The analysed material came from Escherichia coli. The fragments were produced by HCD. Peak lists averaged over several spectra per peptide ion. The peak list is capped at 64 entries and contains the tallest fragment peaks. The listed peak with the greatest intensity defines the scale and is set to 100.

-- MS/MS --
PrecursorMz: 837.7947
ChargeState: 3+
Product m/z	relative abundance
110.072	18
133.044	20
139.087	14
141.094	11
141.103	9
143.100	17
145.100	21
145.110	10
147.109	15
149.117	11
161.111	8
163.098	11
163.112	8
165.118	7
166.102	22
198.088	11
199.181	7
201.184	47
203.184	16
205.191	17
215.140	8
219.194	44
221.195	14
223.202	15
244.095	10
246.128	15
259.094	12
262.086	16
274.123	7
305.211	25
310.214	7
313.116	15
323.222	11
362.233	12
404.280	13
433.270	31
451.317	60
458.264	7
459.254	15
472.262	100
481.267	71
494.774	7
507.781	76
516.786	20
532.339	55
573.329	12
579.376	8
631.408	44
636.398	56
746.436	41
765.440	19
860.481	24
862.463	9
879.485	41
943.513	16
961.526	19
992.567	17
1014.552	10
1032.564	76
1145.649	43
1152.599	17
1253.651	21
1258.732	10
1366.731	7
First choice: (itraq8)-GAVVDNTALLTC(cam)LNEGQK(itraq8), near certain
Modified residues: an iTRAQ 8-plex tag on the N-terminus, carbamidomethylation on C12 and an iTRAQ 8-plex tag on K18 | Formula: C93[13C]14H183N29[15N]2O35S | Protein match: Erythronate-4-phosphate dehydrogenase (pdxB, P05459) | Location: 209-226 | Species: Escherichia coli | Stretches of unproven order: none
Annotated peaks: 451.32 [y1], 579.38 [y2], 636.40 [y3], 765.44 [y4], 879.49 [y5], 992.57 [y6], 1152.60 [y7], 1253.65 [y8], 1366.73 [y9], 362.23 [b1], 433.27 [b2], 532.34 [b3], 631.41 [b4], 746.44 [b5], 860.48 [b6], 961.53 [b7], 1032.56 [b8], 1145.65 [b9], 1258.73 [b10], 862.46 [y5-NH3], 943.51 [b7-H2O], 1014.55 [b8-H2O], 215.14 [int. LT], 244.10 [int. NE], 246.13 [int. C(cam)L-CO], 262.09 [int. TC(cam)], 274.12 [int. C(cam)L], 133.04 [imm. C(cam)], 305.21 [tag ion]